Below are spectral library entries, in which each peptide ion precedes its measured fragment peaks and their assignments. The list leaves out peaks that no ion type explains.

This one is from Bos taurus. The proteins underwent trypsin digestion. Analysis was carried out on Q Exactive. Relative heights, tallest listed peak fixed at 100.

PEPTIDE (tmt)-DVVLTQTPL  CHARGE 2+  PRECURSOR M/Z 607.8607
<peaks>
moz=101.071; int=8; label=imm. Q
moz=171.113; int=3; label=int(TP-28)
moz=181.097; int=2; label=int(TP-18)
moz=199.108; int=4; label=int(TP)
moz=212.103; int=4; label=int(TQ-18)
moz=229.154; int=100; label=y2
moz=230.113; int=6; label=int(TQ)
moz=230.172; int=4; label=cleaved tag
moz=330.202; int=5; label=y3
moz=345.197; int=22; label=b1
moz=416.270; int=10; label=a2
moz=444.265; int=36; label=b2
moz=515.338; int=7; label=a3
moz=543.334; int=57; label=b3
moz=628.423; int=5; label=a4
moz=656.417; int=34; label=b4
moz=739.454; int=15; label=b5-18
moz=757.465; int=15; label=b5
moz=857.528; int=3; label=a6
moz=867.513; int=5; label=b6-18
moz=885.523; int=11; label=b6
moz=958.577; int=2; label=a7
moz=968.556; int=3; label=b7-18
moz=986.571; int=4; label=b7
</peaks>
How sure: 0.99

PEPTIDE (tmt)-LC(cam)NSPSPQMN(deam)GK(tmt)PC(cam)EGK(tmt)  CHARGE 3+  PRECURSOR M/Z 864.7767
<peaks>
moz=102.055; int=5; label=imm. E
moz=226.118; int=7; label=int(PQ)
moz=230.170; int=94; label=cleaved tag
moz=315.259; int=12; label=a1
moz=343.254; int=17; label=b1
moz=376.275; int=13; label=y1
moz=415.286; int=12; label=y2-18
moz=433.297; int=16; label=y2
moz=472.184; int=4; label=int(PQMN(deam))
moz=503.283; int=10; label=b2
moz=562.338; int=5; label=y3
moz=617.353; int=100; label=y7^2+
moz=674.868; int=11; label=y8^2+
moz=676.364; int=13; label=a4
moz=704.359; int=22; label=b4
moz=722.366; int=4; label=y4
moz=740.384; int=4; label=y9^2+
moz=819.422; int=44; label=y5
moz=852.941; int=9; label=y11^2+
moz=858.772; int=6; label=prec-18^3+
moz=860.449; int=8; label=a6
moz=887.454; int=13; label=b12^2+
moz=888.446; int=20; label=b6
moz=944.985; int=8; label=y13^2+
moz=1113.559; int=7; label=b8
moz=1233.707; int=7; label=y7
moz=1244.604; int=4; label=b9
moz=1348.727; int=5; label=y8
moz=1359.625; int=25; label=b10
</peaks>
How sure: 0.99